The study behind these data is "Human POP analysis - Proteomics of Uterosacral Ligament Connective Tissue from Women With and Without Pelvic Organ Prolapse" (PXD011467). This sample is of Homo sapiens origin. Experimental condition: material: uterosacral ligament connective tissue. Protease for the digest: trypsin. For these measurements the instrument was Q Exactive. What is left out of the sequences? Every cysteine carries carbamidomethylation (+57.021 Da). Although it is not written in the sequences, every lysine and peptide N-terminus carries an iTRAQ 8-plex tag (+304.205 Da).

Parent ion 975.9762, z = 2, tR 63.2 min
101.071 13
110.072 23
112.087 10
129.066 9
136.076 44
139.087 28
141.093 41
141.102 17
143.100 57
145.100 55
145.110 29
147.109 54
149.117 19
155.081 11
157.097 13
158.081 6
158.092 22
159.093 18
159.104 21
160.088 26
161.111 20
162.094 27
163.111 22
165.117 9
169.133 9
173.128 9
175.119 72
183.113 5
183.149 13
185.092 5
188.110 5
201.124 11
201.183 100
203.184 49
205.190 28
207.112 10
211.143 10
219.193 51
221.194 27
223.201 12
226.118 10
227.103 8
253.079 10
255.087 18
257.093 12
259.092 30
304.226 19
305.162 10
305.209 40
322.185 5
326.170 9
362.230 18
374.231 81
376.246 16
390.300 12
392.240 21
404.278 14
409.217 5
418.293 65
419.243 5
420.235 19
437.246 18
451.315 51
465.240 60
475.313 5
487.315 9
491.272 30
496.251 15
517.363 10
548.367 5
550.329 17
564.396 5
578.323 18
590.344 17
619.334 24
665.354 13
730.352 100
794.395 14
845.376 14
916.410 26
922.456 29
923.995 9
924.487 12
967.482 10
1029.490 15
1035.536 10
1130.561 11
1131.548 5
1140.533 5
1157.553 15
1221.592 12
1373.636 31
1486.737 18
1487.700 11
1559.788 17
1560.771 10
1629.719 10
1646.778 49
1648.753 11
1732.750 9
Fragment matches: [(175.119, "y1+ +R"), (322.185, "y2+ +F"), (409.217, "y3+ +S"), (496.251, "y4+ +S"), (730.352, "y6+ +AY"), (845.376, "y7+ +D"), (916.410, "y8+ +A"), (1029.490, "y9+ +I"), (1157.553, "y10+ +Q"), (1373.636, "y12+ +SE"), (465.240, "b1+ +C"), (578.323, "b2+ +L"), (665.354, "b3+ +S"), (794.395, "b4+ +E"), (922.456, "b5+ +Q"), (1035.536, "b6+ +I"), (1221.592, "b8+ +AD"), (158.092, "y1-NH3+"), (305.162, "y2-NH3+"), (1140.533, "y10-NH3+"), (437.246, "a1+"), (550.329, "a2+"), (101.071, "immonium Q"), (112.087, "immonium R-NH3"), (136.076, "immonium Y"), (305.209, "intact tag")]
Top hit: CLSEQIADAYSSFR 0.99
Modified residues: only the fixed ones | Monoisotopic mass: 1949.9460 Da | Precursor mass error: -4.2 ppm | Backbone bonds with an ion: 12 of 13 | Protein: Torsin-1A-interacting protein 1 (TOR1AIP1, Q5JTV8) | Protein positions: 424-437 | Measured neutral mass: 1949.938 Da | Stretches of unproven order: A9-Y10